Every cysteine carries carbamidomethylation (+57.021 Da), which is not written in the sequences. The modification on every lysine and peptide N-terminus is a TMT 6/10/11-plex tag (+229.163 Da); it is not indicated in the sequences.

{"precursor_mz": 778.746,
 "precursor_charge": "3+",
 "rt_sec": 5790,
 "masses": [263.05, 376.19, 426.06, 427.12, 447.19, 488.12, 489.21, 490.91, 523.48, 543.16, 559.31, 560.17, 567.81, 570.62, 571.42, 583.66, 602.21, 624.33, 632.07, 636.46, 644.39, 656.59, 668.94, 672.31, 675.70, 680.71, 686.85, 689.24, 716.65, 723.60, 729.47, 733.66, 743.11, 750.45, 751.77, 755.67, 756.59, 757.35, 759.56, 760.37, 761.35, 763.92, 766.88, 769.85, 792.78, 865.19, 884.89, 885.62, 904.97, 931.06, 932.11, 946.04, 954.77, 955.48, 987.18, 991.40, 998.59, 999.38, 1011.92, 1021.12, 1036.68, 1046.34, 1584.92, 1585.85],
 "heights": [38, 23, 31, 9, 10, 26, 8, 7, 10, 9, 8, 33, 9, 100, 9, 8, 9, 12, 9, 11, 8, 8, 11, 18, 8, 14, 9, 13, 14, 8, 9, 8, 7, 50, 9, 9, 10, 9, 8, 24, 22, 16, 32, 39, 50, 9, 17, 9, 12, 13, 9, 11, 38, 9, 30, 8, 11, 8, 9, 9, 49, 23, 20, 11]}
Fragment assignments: 263.05 [y2 +PF], 426.06 [y3 +Y], 750.45 [y6 +PQV], 991.40 [y8 +QL], 543.16 [b3 +TVL], 1046.34 [b7], 1584.92 [b12], 792.78 [b12 2+], 954.77 [b15 2+ +PQV], 1036.68 [b16 2+ +Y], 946.04 [b15-H2O 2+], 644.39 [a4], 672.31 [b4 or b10 2+], 427.12 [y3 isotope], 1585.85 [b12 isotope]
Candidate peptides:
* TVLELM[Oxidation]NPEAQLPQVYPF, probability 0.90
Formula: C105[13C]4H169N22[15N]O31S | Matched intensity: 34% | Cleavages seen: 6 of 17 | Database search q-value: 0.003 | Protein match: Ras GTPase-activating-like protein IQGAP1 (IQGAP1, P46940) | Protein's organism: Homo sapiens | Termini: one end was not made by the enzyme

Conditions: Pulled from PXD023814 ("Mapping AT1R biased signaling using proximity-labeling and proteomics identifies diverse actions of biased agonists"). Sample: Homo sapiens. The digesting enzyme was trypsin. Which fragmentation method? CID. Fragments were measured at unit resolution, so match them within 0.5 m/z.